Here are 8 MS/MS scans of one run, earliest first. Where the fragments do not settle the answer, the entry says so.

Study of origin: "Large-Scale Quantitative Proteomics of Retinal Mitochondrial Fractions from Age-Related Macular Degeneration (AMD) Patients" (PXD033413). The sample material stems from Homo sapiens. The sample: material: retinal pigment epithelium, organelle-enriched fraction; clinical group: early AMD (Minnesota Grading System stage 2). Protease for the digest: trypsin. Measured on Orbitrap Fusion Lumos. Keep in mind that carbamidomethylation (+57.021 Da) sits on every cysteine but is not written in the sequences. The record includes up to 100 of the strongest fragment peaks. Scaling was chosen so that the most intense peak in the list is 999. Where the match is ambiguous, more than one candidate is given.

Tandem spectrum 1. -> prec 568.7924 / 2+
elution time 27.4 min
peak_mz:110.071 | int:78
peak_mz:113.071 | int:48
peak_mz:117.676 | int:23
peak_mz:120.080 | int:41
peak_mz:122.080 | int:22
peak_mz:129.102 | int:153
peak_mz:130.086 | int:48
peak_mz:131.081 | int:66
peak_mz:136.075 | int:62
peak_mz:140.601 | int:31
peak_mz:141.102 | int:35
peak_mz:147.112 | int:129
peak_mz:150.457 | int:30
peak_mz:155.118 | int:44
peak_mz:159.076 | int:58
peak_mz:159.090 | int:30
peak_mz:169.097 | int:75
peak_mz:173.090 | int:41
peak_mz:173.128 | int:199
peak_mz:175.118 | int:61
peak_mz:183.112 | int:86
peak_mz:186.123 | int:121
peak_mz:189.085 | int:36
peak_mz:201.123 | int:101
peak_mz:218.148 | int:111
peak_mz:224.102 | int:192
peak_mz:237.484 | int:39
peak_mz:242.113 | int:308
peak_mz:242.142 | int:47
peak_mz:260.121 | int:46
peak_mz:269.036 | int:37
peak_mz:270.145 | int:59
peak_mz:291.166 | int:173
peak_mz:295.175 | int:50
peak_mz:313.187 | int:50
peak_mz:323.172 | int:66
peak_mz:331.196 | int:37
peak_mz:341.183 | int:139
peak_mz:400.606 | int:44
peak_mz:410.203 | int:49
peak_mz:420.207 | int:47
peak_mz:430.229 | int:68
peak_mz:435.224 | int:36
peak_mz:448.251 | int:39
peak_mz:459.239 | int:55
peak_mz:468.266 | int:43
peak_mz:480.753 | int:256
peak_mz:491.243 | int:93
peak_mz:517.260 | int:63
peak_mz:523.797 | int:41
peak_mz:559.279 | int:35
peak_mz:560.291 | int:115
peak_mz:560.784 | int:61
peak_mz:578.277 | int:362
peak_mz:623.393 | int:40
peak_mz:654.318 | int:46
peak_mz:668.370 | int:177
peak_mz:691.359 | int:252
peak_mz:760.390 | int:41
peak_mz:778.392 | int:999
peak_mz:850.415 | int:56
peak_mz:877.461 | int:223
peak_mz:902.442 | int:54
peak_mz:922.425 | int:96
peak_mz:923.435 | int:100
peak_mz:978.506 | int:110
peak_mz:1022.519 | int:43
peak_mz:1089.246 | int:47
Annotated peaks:
129.102	y1-H2O
130.086	y1-NH3
131.081	a2
147.112	y1
159.076	b2
173.128	int(TV-CO)
183.112	int(TV-H2O)
186.123	y2-H2O
189.085	int(ST)
201.123	int(TV)
242.113	b3-H2O
260.121	b3
291.166	y3
341.183	b4-H2O
420.207	y4
430.229	y9-H2O 2+
480.753	y10-H2O 2+
491.243	y5
578.277	y6
691.359	y7
778.392	y8
877.461	y9
978.506	y10
Suggested sequence: ASTVSLSAESGK (99%)
Formula: C46H81N13O20
Precursor error: -1.6 ppm
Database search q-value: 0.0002

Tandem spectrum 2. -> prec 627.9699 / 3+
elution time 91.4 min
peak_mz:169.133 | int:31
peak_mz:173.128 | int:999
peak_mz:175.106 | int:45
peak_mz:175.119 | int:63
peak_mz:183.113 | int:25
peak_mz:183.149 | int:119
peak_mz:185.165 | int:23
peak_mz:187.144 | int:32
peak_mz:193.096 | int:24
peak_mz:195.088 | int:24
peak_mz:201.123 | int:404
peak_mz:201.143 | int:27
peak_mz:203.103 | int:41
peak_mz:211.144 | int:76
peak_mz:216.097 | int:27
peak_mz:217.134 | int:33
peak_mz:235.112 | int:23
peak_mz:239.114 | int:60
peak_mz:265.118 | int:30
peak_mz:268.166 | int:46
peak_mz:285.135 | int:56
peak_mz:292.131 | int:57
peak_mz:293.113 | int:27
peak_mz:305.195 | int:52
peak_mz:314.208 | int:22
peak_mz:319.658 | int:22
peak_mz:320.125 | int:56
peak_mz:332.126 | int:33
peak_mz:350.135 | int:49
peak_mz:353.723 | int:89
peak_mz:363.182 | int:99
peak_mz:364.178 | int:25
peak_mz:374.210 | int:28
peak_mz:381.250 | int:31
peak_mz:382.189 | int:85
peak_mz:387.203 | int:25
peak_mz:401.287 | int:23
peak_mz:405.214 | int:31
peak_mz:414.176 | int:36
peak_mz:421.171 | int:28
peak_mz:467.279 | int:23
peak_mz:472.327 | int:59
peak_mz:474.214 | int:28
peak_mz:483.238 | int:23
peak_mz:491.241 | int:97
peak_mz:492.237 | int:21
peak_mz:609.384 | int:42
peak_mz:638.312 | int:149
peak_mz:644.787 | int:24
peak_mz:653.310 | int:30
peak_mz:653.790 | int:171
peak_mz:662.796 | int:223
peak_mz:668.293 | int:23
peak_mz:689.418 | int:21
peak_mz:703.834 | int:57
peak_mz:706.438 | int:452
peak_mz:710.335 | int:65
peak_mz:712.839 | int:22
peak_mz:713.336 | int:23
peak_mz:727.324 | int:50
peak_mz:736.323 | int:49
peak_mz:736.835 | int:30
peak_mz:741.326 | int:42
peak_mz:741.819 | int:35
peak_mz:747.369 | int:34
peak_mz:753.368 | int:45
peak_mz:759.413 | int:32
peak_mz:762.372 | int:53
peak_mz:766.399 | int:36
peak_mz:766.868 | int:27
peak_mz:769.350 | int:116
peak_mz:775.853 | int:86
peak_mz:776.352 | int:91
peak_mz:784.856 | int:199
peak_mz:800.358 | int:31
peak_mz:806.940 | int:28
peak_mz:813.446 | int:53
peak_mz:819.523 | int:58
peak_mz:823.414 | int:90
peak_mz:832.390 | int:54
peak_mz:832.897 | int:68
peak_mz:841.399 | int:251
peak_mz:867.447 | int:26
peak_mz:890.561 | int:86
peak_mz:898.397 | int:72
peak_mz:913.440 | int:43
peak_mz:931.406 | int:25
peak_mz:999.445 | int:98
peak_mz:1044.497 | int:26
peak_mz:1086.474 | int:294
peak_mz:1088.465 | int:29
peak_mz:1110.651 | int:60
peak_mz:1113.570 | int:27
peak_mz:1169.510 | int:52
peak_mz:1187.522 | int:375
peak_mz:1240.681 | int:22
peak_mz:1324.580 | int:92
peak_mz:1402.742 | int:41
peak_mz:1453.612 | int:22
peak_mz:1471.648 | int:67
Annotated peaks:
173.128	a2
175.119	y1
183.113	b2-H2O
183.149	int(LP-CO)
201.123	b2
211.144	int(LP)
239.114	int(HT)
285.135	int(FH)
314.208	b3
319.658	y5 2+
363.182	y3
382.189	int(PFH)
474.214	y4-NH3
483.238	int(PFHT)
491.241	y4
638.312	y5
653.790	y11-H2O 2+
662.796	y11 2+
727.324	y12-H2O 2+
736.323	y12 2+
769.350	y6
775.853	y13-H2O 2+
776.352	y13-H2O 2+ isotope
784.856	y13 2+
832.390	y14-H2O 2+
832.897	y14-H2O 2+ isotope
841.399	y14 2+
898.397	y7
999.445	y8
1086.474	y9
1113.570	b10
1169.510	y10-H2O
1187.522	y10
1324.580	y11
1471.648	y12
Suggested sequence: TVLPFHTSTEMFQGMR (99%)
Formula: C83H128N22O24S2
Precursor error: -1.8 ppm
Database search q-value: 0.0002

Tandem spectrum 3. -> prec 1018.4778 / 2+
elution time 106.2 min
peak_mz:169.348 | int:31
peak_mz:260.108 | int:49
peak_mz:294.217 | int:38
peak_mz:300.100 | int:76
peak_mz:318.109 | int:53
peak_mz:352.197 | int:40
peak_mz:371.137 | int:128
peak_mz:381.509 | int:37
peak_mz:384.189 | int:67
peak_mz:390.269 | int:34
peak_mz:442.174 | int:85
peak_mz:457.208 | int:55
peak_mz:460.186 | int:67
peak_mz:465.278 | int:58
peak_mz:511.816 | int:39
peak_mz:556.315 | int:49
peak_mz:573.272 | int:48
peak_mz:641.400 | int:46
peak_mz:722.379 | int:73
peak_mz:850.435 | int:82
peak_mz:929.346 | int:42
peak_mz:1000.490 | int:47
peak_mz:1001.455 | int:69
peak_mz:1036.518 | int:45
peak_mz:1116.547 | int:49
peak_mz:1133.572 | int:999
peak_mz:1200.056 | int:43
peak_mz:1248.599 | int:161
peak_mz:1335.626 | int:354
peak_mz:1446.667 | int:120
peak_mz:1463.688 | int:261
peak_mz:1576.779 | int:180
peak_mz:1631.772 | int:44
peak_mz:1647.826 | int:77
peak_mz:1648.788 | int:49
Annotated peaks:
260.108	int(GMA)
300.100	b3-H2O
318.109	b3
352.197	y2
371.137	b4-H2O
442.174	b5-H2O
460.186	b5
465.278	y3
573.272	b6
722.379	y5
850.435	y6
1036.518	y7
1116.547	y8-NH3
1133.572	y8
1248.599	y9
1335.626	y10
1446.667	y11-NH3
1463.688	y11
1576.779	y12
1647.826	y13
Suggested sequence: EGMAALQSDPWQQELYR[+14.0157] (85%)
Formula: C89H134N24O29S
Precursor error: -2.9 ppm
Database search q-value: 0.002

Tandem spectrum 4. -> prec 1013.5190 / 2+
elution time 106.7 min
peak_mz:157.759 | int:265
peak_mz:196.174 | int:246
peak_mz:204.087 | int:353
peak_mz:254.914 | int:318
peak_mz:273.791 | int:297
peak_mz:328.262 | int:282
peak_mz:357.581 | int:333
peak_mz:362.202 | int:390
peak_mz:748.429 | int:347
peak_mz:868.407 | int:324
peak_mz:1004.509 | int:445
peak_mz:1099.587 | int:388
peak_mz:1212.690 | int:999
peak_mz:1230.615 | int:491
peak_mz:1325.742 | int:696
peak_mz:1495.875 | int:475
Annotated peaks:
362.202	y3
748.429	y13 2+
1004.509	precursor-H2O 2+
1099.587	y9
1212.690	y10
1230.615	b11
1495.875	y13
Suggested sequence: DDNGEGIILFRPSHLTNK (90%)
Formula: C88H140N26O29
Precursor error: -2.2 ppm
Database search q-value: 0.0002

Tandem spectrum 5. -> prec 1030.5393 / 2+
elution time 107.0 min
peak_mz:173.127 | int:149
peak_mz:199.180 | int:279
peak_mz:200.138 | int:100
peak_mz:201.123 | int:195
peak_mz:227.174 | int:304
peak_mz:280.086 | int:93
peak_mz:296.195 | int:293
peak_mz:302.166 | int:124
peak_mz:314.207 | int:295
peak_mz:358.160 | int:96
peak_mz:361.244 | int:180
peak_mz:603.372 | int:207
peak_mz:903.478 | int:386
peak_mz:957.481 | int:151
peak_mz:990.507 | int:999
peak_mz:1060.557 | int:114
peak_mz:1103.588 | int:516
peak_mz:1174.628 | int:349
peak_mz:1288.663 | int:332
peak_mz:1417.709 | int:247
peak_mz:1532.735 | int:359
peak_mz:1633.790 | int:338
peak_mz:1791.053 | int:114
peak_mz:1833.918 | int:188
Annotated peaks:
173.127	int(IS-CO)
199.180	a2
201.123	int(IS)
227.174	b2
296.195	b3-H2O
314.207	b3
603.372	y5
903.478	y8
957.481	b9
990.507	y9
1103.588	y10
1174.628	y11
1288.663	y12
1417.709	y13
1532.735	y14
1633.790	y15
1833.918	y17
Suggested sequence: LISLTDENALSGNEE[+14.0157]LTVK (35%); or LISLTDENALSGNEELTVK[+14.0157] (10%)
Localization is not certain.

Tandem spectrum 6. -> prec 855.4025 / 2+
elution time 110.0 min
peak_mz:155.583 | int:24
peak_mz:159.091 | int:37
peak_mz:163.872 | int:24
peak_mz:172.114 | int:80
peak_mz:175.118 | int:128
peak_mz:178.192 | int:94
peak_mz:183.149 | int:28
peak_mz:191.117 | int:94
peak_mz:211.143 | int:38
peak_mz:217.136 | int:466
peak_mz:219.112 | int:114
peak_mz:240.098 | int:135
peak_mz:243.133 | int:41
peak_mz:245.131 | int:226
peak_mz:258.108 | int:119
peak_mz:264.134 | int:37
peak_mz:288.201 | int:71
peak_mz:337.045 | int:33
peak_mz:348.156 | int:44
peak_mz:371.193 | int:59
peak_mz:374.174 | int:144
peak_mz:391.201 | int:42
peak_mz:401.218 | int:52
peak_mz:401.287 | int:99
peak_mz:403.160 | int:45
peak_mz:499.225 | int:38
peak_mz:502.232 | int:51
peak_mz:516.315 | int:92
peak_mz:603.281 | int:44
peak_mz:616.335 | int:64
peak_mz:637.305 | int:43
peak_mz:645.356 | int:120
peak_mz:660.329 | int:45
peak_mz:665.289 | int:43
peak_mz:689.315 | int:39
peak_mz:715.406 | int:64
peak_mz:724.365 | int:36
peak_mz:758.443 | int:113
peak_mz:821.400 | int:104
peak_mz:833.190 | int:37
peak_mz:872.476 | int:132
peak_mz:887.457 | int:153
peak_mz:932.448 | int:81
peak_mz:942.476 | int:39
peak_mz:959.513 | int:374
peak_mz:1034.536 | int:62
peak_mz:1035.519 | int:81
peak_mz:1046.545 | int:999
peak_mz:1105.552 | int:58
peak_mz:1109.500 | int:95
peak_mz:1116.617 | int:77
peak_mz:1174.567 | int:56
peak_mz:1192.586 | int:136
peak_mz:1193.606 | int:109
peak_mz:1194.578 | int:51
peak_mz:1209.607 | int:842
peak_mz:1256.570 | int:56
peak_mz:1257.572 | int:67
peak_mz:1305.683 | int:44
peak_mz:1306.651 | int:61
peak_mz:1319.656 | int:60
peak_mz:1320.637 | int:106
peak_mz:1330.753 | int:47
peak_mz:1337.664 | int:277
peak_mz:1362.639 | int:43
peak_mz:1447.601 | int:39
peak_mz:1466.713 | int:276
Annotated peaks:
191.117	a2
219.112	b2
348.156	b3
499.225	y4-NH3
603.281	y5
665.289	b6
932.448	y8
1174.567	y10
1362.639	y12
Suggested sequence: FAESTEISELSHNFV (75%)

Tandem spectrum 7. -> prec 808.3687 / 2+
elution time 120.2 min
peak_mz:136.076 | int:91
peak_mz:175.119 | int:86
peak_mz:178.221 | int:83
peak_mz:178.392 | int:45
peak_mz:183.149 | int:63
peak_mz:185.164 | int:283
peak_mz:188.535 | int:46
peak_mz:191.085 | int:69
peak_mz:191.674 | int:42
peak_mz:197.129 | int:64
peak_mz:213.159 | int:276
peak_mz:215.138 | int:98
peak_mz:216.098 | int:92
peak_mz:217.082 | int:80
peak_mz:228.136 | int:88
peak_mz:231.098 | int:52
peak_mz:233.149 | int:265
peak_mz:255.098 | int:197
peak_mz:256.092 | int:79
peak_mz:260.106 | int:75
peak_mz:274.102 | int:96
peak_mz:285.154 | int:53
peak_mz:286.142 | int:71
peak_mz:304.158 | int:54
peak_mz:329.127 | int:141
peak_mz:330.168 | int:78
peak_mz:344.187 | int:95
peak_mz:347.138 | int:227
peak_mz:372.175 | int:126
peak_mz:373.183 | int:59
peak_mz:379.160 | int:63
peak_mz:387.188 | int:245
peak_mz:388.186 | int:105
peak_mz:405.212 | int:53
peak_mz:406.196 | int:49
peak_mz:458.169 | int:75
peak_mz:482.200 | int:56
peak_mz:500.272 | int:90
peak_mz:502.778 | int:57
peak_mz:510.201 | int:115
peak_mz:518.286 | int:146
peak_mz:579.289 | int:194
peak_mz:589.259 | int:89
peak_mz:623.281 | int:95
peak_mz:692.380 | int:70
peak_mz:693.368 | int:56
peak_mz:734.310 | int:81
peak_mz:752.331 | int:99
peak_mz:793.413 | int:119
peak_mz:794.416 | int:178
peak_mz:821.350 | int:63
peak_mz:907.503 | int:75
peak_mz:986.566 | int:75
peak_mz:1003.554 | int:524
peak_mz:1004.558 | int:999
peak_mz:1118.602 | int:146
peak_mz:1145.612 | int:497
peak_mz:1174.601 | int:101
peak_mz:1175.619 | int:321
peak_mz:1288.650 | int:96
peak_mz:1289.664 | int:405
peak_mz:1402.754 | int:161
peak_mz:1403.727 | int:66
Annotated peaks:
136.076	imm(Y)
191.085	a2
215.138	y2-H2O
233.149	y2
256.092	int(GDT-H2O)
274.102	int(GDT)
286.142	int(IGD)
329.127	b3-H2O
330.168	y3-H2O
347.138	b3
379.160	int(SQY)
387.188	y4-H2O
388.186	int(YLE-H2O)
405.212	int(QYL)
406.196	int(YLE)
500.272	y5-H2O
510.201	b4
518.286	y5
623.281	b5
734.310	b6-H2O
752.331	b6
821.350	b7-H2O
Suggested sequence: MSQYLESMQIGDTI (90%)
Formula: C68H110N16O25S2
Precursor error: -2.5 ppm
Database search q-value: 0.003

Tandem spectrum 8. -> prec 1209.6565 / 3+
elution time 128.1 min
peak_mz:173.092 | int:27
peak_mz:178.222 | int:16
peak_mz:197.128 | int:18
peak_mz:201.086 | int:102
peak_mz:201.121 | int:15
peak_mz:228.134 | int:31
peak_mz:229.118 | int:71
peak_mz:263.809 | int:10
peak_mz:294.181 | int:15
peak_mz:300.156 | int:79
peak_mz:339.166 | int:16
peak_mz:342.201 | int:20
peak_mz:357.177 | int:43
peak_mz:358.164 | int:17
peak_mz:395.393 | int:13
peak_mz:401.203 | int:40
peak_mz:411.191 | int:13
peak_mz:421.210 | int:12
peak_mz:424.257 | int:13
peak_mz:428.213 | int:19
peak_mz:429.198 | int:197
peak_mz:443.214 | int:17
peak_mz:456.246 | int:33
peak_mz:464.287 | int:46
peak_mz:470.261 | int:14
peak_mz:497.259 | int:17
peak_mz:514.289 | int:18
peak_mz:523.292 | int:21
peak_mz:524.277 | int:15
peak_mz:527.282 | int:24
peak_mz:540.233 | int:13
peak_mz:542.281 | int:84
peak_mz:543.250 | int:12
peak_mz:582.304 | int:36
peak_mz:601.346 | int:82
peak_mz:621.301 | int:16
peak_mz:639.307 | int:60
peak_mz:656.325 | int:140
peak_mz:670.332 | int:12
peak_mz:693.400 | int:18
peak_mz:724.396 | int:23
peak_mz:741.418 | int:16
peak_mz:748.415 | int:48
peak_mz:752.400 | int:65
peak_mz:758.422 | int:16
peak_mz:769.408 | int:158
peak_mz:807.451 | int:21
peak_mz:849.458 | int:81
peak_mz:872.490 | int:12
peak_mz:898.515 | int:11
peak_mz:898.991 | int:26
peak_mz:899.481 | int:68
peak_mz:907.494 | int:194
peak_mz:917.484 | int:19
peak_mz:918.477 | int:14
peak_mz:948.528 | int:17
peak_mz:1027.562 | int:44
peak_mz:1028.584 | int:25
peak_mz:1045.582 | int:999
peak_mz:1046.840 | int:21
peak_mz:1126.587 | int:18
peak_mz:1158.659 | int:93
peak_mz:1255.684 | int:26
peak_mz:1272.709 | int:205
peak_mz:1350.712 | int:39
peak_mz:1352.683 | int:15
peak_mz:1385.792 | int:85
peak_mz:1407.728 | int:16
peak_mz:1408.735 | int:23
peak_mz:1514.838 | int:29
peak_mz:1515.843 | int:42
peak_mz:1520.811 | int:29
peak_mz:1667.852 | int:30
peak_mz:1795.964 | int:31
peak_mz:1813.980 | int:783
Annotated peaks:
201.121	a2
229.118	b2
294.181	y2
464.287	y4
582.304	b11 2+
601.346	y5
748.415	y6
898.515	y16 2+
899.481	b9
1028.584	y18 2+
1126.587	y10
1272.709	y22-H2O 2+
Suggested sequence: DLGDKGLISYTEYLFLLTILTKPHSGFHVAFK selected as M+3 (90%)
Formula: C173H263N39O46
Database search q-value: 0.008